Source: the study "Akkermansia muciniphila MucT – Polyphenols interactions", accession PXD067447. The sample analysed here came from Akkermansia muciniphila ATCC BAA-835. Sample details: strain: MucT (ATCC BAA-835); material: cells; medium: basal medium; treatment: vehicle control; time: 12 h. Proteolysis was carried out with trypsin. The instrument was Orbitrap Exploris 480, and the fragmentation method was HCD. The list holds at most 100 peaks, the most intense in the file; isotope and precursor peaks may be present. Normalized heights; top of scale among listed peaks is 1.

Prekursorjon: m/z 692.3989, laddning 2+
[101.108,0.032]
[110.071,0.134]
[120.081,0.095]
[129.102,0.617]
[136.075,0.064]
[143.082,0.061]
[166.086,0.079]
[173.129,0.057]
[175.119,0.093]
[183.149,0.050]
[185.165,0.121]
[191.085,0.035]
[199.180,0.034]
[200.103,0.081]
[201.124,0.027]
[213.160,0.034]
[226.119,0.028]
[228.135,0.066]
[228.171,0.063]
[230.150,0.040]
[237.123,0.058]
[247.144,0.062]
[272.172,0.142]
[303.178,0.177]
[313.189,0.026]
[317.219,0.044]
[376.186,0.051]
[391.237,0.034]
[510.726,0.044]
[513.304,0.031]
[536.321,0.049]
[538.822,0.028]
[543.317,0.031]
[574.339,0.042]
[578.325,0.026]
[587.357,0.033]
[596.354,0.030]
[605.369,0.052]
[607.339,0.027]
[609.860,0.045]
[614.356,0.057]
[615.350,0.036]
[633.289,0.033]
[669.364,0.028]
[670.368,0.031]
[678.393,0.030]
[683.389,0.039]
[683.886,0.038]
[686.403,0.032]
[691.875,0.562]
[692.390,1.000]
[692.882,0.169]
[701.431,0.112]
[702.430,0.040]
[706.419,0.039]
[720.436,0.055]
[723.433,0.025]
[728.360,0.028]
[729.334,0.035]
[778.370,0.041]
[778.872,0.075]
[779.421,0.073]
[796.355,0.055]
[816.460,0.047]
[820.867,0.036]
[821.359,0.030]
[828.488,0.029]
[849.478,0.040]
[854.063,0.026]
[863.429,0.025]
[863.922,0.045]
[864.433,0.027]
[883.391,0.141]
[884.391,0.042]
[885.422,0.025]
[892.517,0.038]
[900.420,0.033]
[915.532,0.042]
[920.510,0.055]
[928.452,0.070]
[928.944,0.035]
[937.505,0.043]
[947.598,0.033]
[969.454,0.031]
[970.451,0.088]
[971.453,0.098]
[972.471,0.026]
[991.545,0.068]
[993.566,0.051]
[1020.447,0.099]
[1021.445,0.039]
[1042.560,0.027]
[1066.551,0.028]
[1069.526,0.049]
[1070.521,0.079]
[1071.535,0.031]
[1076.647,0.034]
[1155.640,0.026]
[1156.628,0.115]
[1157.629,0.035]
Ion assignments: 1156.628: y10+ | 120.081: imm(F) | 166.086: y1+ | 779.421: y7+ | 136.075: imm(Y) | 228.171: b2+ | 237.123: y2+ | 605.369: b5+ | 993.566: y9+ | 609.860: b11++ | 574.339: b10++ | 683.389: precursor-H2O++ | 706.419: b6+ | 683.886: precursor-H2O++ iso1 | 892.517: y8+ | 1157.629: y10+ iso1 | 391.237: b3+ | 1076.647: b9+ | 587.357: b5-H2O+ | 947.598: b8+ | 101.108: a1+ | 678.393: y6+ | 538.822: b9++
Possible identities: {"KVYTITKIEAAF": "99%"}
Modifications: none
Calculated monoisotopic mass: 1382.7810 Da
Intensity explained: 16%
Protein: GreA/GreB family elongation factor (Amuc_0531, B2UNZ9)
Location: 604-615